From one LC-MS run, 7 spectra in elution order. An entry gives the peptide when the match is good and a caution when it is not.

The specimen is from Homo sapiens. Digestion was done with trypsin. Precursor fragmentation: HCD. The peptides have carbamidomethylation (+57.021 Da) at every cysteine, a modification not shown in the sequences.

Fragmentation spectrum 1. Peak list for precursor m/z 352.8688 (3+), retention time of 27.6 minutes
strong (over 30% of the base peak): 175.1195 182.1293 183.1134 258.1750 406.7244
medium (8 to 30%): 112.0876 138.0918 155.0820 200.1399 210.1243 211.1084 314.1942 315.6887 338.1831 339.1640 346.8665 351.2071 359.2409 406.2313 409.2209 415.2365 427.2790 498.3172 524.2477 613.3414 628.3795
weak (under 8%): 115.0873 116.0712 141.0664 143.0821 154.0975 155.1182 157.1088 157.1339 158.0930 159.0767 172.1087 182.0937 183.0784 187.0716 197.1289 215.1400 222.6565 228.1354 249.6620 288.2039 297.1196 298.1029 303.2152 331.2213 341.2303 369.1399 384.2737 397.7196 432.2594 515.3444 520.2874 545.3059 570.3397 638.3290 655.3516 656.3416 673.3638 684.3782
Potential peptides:
1) QVQADALRR (99%)
Annotated peaks: 175.1195 [y1+], 331.2213 [y2+], 222.6565 [y3++], 515.3444 [y4+], 258.1750 [y4++], 315.6887 [y5++], 351.2071 [y6++], 415.2365 [y7++], 228.1354 [b2+], 157.1088 [y1-H2O+], 158.0930 [y1-NH3+], 314.1942 [y2-NH3+], 427.2790 [y3-NH3+], 498.3172 [y4-NH3+], 249.6620 [y4-NH3++], 613.3414 [y5-NH3+], 684.3782 [y6-NH3+], 406.2313 [y7-H2O++], 406.7244 [y7-NH3++], 210.1243 [b2-H2O+], 211.1084 [b2-NH3+], 338.1831 [b3-H2O+], 339.1640 [b3-NH3+], 409.2209 [b4-H2O+], 524.2477 [b5-H2O+], 200.1399 [a2+], 346.8665 [prec-H2O+++], 159.0767 [internal AD-CO], 187.0716 [internal AD], 341.2303 [internal ALR], 112.0876 [Imm-R-NH3]

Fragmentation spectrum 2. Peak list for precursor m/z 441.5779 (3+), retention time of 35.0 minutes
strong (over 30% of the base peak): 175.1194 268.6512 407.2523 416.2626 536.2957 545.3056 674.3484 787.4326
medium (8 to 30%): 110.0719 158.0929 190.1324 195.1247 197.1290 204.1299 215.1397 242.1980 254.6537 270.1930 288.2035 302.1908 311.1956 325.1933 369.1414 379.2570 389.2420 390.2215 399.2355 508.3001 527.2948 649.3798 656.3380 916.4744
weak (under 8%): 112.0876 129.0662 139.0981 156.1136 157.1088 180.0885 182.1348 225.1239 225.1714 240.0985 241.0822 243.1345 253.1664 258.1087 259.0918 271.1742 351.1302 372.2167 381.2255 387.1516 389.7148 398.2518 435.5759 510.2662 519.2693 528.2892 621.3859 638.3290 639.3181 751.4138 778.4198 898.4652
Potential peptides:
1) RLHELEEQLR (99%)
Annotated peaks: 175.1194 [y1+], 288.2035 [y2+], 416.2626 [y3+], 545.3056 [y4+], 674.3484 [y5+], 787.4326 [y6+], 916.4744 [y7+], 270.1930 [b2+], 407.2523 [b3+], 204.1299 [b3++], 536.2957 [b4+], 268.6512 [b4++], 649.3798 [b5+], 325.1933 [b5++], 778.4198 [b6+], 389.7148 [b6++], 157.1088 [y1-H2O+], 158.0929 [y1-NH3+], 271.1742 [y2-NH3+], 398.2518 [y3-H2O+], 399.2355 [y3-NH3+], 527.2948 [y4-H2O+], 656.3380 [y5-H2O+], 898.4652 [y7-H2O+], 253.1664 [b2-NH3+], 389.2420 [b3-H2O+], 390.2215 [b3-NH3+], 195.1247 [b3-H2O++], 519.2693 [b4-NH3+], 242.1980 [a2+], 379.2570 [a3+], 508.3001 [a4+], 621.3859 [a5+], 435.5759 [prec-H2O+++], 215.1397 [internal EL-CO], 225.1239 [internal EL-H2O], 240.0985 [internal EQ-H2O], 241.0822 [internal EE-H2O], 243.1345 [internal EL], 258.1087 [internal EQ], 259.0918 [internal EE], 369.1414 [internal EEQ-H2O], 387.1516 [internal EEQ], 110.0719 [Imm-H], 112.0876 [Imm-R-NH3]

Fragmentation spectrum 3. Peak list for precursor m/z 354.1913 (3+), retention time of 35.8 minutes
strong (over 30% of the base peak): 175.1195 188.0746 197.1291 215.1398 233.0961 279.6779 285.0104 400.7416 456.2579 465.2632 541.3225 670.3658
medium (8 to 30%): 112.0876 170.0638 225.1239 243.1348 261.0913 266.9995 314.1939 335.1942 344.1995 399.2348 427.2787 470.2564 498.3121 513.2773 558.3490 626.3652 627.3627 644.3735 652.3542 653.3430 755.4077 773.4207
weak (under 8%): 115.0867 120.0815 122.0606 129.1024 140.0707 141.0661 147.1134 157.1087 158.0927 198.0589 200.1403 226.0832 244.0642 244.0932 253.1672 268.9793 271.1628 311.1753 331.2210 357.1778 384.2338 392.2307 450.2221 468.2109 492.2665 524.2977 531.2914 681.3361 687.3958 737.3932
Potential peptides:
1) MELENIRR (99%)
Annotated peaks: 175.1195 [y1+], 331.2210 [y2+], 558.3490 [y4+], 279.6779 [y4++], 687.3958 [y5+], 344.1995 [y5++], 400.7416 [y6++], 465.2632 [y7++], 261.0913 [b2+], 157.1087 [y1-H2O+], 158.0927 [y1-NH3+], 314.1939 [y2-NH3+], 427.2787 [y3-NH3+], 541.3225 [y4-NH3+], 271.1628 [y4-NH3++], 670.3658 [y5-NH3+], 335.1942 [y5-H2O++], 392.2307 [y6-NH3++], 456.2579 [y7-H2O++], 233.0961 [a2+], 215.1398 [internal EL-CO], 225.1239 [internal EL-H2O], 226.0832 [internal EN-H2O], 243.1348 [internal EL], 244.0932 [internal EN], 357.1778 [internal LEN], 384.2338 [internal NIR], 513.2773 [internal ENIR], 112.0876 [Imm-R-NH3]

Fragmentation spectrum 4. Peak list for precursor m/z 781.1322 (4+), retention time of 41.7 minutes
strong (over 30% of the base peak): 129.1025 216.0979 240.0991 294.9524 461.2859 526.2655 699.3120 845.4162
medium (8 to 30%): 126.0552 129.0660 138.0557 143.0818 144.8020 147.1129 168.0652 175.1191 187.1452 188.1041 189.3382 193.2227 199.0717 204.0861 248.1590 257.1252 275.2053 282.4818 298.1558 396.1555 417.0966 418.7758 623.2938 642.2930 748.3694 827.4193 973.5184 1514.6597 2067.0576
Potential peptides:
1) NTNTINNGTQQQAQSMTTTIKPGDDWKK as its M+1 isotope (85%)
Annotated peaks: 147.1129 [y1+], 275.2053 [y2+], 461.2859 [y3+], 748.3694 [y6+], 845.4162 [y7+], 282.4818 [y7+++], 973.5184 [y8+], 216.0979 [b2+], 129.1025 [y1-H2O+], 827.4193 [y7-H2O+], 199.0717 [b2-NH3+], 526.2655 [b5-H2O+], 188.1041 [a2+], 257.1252 [internal QQ], 699.3120 [internal PGDDWK]

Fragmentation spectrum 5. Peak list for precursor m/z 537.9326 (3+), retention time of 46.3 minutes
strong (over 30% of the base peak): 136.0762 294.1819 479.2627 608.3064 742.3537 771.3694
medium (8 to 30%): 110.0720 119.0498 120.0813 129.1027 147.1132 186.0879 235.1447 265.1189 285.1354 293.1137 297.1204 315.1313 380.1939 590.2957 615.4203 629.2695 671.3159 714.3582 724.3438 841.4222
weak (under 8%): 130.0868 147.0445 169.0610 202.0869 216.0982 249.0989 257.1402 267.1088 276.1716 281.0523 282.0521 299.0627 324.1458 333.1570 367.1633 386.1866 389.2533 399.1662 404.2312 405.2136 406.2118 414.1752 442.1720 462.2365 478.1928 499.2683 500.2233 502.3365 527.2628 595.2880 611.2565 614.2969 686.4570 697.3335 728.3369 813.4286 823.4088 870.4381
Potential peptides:
1) LEHFSGAVYEGQFK (99%)
Annotated peaks: 147.1132 [y1+], 294.1819 [y2+], 479.2627 [y4+], 608.3064 [y5+], 771.3694 [y6+], 386.1866 [y6++], 870.4381 [y7+], 380.1939 [b3+], 527.2628 [b4+], 614.2969 [b5+], 671.3159 [b6+], 742.3537 [b7+], 841.4222 [b8+], 129.1027 [y1-H2O+], 130.0868 [y1-NH3+], 276.1716 [y2-H2O+], 404.2312 [y3-H2O+], 405.2136 [y3-NH3+], 462.2365 [y4-NH3+], 590.2957 [y5-H2O+], 724.3438 [b7-H2O+], 823.4088 [b8-H2O+], 499.2683 [a4+], 714.3582 [a7+], 813.4286 [a8+], 186.0879 [internal GQ], 216.0982 [internal SGA], 249.0989 [internal EH-H2O], 257.1402 [internal HF-CO], 265.1189 [internal YE-CO], 267.1088 [internal EH], 285.1354 [internal HF], 293.1137 [internal YE], 297.1204 [internal EGQ-H2O], 315.1313 [internal EGQ], 333.1570 [internal GQF], 414.1752 [internal EHF], 478.1928 [internal YEGQ], 110.0720 [Imm-H], 120.0813 [Imm-F], 136.0762 [Imm-Y]

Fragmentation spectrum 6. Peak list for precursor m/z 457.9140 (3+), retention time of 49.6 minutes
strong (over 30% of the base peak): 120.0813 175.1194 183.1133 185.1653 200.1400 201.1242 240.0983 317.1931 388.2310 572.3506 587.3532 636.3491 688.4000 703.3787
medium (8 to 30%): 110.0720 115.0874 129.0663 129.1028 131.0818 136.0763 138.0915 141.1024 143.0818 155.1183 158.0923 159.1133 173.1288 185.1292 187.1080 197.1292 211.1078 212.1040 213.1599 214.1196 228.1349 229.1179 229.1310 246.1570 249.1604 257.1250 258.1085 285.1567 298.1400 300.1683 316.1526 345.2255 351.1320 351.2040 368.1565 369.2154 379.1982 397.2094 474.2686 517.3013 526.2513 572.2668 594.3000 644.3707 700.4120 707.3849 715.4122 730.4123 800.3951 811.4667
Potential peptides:
1) EVSVQ(deam)QQIAAAAR (80%)
2) EVSVQQ(deam)QIAAAAR (20%)
The peaks do not settle the modification site.
Annotated peaks, assuming the first: 175.1194 [y1+], 246.1570 [y2+], 317.1931 [y3+], 388.2310 [y4+], 572.3506 [y6+], 700.4120 [y7+], 229.1179 [b2+], 316.1526 [b3+], 158.0923 [y1-NH3+], 229.1310 [y2-NH3+], 300.1683 [y3-NH3+], 211.1078 [b2-H2O+], 298.1400 [b3-H2O+], 397.2094 [b4-H2O+], 526.2513 [b5-H2O+], 201.1242 [a2+], 214.1196 [internal AAA], 285.1567 [internal AAAA]

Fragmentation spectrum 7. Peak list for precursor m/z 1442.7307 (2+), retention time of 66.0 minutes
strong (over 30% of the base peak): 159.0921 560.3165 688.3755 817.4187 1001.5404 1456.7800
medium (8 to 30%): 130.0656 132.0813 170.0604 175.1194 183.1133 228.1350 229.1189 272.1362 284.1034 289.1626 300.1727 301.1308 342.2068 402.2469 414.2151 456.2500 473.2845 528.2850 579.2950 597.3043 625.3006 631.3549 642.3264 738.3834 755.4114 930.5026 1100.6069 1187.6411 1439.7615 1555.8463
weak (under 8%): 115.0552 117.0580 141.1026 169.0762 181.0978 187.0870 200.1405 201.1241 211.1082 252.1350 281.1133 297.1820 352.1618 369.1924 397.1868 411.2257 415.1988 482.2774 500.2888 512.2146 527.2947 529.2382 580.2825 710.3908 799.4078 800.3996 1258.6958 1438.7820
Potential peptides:
1) LDLWNLNNDTEVPTASVAIEGASALNR as its M+1 isotope (90%)
Annotated peaks: 175.1194 [y1+], 289.1626 [y2+], 402.2469 [y3+], 473.2845 [y4+], 560.3165 [y5+], 631.3549 [y6+], 688.3755 [y7+], 817.4187 [y8+], 930.5026 [y9+], 1001.5404 [y10+], 1100.6069 [y11+], 1187.6411 [y12+], 1456.7800 [y15+], 1555.8463 [y16+], 229.1189 [b2+], 342.2068 [b3+], 528.2850 [b4+], 642.3264 [b5+], 755.4114 [b6+], 272.1362 [y2-NH3+], 799.4078 [y8-H2O+], 800.3996 [y8-NH3+], 1439.7615 [y15-NH3+], 211.1082 [b2-H2O+], 625.3006 [b5-NH3+], 738.3834 [b6-NH3+], 201.1241 [a2+], 500.2888 [a4+], 200.1405 [internal NL-CO], 228.1350 [internal NL], 300.1727 [internal LW], 301.1308 [internal WN], 414.2151 [internal LWN], 415.1988 [internal DLW], 456.2500 [internal PTASV], 529.2382 [internal DLWN], 159.0921 [Imm-W]